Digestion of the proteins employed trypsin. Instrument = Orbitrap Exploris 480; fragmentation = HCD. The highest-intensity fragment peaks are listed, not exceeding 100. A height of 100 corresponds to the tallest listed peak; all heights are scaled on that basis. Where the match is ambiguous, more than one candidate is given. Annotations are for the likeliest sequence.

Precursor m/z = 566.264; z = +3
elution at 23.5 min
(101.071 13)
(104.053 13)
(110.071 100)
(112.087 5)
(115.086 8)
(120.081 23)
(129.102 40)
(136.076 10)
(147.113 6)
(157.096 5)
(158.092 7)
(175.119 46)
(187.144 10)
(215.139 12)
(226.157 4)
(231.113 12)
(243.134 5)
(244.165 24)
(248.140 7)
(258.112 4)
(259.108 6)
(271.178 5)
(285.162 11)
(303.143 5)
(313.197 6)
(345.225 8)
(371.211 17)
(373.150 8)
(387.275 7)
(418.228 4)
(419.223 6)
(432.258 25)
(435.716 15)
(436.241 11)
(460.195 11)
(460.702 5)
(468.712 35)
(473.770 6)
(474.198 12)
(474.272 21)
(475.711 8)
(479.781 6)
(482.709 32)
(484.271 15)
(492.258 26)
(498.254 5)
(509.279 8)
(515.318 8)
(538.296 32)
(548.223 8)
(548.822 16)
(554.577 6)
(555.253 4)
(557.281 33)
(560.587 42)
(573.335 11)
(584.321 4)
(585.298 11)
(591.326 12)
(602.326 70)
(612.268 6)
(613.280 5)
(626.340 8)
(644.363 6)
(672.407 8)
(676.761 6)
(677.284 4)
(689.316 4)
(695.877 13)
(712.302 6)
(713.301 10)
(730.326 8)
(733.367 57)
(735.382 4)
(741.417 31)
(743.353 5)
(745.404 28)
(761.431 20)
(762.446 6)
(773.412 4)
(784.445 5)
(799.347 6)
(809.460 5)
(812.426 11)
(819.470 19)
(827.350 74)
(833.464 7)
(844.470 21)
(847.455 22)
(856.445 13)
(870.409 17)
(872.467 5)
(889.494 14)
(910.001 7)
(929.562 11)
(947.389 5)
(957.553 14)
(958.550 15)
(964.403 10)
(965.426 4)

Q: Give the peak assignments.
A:
m/z 175.119: y1
m/z 345.225: y3
m/z 474.272: y4
m/z 602.326: y5
m/z 733.367: y6
m/z 870.409: y7
m/z 435.716: y7++
m/z 689.316: y11++
m/z 713.301: b5
m/z 827.350: b6
m/z 964.403: b7
m/z 482.709: b7++
m/z 548.223: b8++
m/z 612.268: b9++
m/z 712.302: b11++
m/z 158.092: y1-NH3
m/z 584.321: y5-H2O
m/z 585.298: y5-NH3
m/z 303.143: b2-NH3
m/z 947.389: b7-NH3
m/z 474.198: b7-NH3++
m/z 560.587: precursor-NH3+++
m/z 101.071: imm. Q
m/z 104.053: imm. M
m/z 110.071: imm. H
m/z 112.087: imm. R-NH3
m/z 120.081: imm. F
m/z 136.076: imm. Y

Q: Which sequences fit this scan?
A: {"YRMDFNHMQEAVR": "99%"}
Probably mixed in: GVRFVGEVIR (2+), giving b2 157.096, b3 313.197, y5 573.335, y6 672.407, b7 745.404, y7 819.470, b8 844.470, b9 957.553